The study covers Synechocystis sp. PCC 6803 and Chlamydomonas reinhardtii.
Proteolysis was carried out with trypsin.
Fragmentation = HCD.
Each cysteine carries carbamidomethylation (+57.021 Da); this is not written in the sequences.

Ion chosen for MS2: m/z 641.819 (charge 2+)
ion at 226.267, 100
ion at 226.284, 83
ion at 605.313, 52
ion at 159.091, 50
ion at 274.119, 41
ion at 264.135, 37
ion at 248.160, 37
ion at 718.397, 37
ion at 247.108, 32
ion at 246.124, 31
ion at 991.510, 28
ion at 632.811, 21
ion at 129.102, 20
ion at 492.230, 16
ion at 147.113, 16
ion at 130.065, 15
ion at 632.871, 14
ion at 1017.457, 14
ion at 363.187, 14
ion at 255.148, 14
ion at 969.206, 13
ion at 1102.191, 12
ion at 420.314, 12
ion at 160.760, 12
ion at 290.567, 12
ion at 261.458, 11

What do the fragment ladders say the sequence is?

In neutral form, the 2+ precursor at m/z 641.819 has a mass of 1281.623 Da.

y ladder, read from the C-terminal end, beginning with water plus a proton (19.018):
y1 147.113: +128.095 = K
y2 248.160: +101.047 = T
y3 363.187: +115.027 = D
y4 492.230: +129.043 = E
y5 605.313: +113.083 = L/I
y6 718.397: +113.084 = L/I
y8 991.510: +273.113 = a gap that fits C(+57.02) + L/I, or S + W (order open)
Last y -> MH+ (whole peptide): 291.12 = a gap that fits Q + Y (order open)

What the steps support is [291.12][273.113]LLEDTK; they leave the rest open. Any L could be I.

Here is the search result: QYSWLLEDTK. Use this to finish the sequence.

291.12 = QY (calculated 291.122)
273.113 = SW (calculated 273.111)
The whole peptide comes to 1281.624 Da, against 1281.623 measured.

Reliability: almost certain, 99%
Marked peaks: y1-H2O (129.102), y1 (147.113), Imm-W (159.091), y2 (248.160), a2 (264.135), b2-H2O (274.119), y3 (363.187), y4 (492.230), y5 (605.313), prec-H2O 2+ (632.811), y6 (718.397), y8 (991.510)